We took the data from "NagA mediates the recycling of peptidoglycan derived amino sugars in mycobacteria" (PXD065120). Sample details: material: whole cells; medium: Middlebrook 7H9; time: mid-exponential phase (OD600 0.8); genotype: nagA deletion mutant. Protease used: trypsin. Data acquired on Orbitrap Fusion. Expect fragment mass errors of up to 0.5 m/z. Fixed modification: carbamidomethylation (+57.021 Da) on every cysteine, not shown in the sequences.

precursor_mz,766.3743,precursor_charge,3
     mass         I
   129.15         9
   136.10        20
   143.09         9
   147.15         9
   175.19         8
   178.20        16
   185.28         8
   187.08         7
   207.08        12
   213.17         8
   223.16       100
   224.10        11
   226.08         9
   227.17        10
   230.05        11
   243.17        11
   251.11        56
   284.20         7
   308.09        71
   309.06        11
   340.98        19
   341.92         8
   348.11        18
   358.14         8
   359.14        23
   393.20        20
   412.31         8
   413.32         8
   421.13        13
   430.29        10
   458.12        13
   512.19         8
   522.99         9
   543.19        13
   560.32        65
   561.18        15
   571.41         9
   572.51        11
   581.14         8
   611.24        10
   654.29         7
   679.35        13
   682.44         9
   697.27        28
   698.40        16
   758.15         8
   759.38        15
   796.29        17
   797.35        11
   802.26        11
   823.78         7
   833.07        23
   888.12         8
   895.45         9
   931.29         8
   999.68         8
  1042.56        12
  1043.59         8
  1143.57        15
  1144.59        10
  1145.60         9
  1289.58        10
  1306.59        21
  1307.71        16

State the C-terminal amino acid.
Residue: lysine (K).

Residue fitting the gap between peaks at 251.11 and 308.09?
The peaks are 56.98 apart, matching glycine (G) with residue mass 57.02.

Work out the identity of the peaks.
* 129.15 = y1-H2O+
* 136.10 = imm. Y
* 147.15 = y1+
* 223.16 = a2+
* 243.17 = y2-H2O+
* 251.11 = b2+
* 308.09 = b3+
* 348.11 = y3+
* 393.20 = a4+
* 421.13 = b4+
* 543.19 = y5-NH3+
* 560.32 = y5+
* 561.18 = y5+ 13C
* 572.51 = y10++
* 654.29 = y11++
* 679.35 = y6-H2O+
* 697.27 = y6+
* 698.40 = y6+ 13C
* 796.29 = y7+
* 797.35 = y7+ 13C
* 895.45 = y8+
* 1042.56 = y9+
* 1043.59 = y9+ 13C
* 1143.57 = y10+
* 1144.59 = y10+ 13C
* 1289.58 = y11-NH3+
* 1306.59 = y11+
* 1307.71 = y11+ 13C

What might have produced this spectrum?
SYGLIEDNVYTFVVHPDSNK
Match probability: 99%

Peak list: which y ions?
y1, y3, y5, y6, y7, y8, y9, y10 and y11.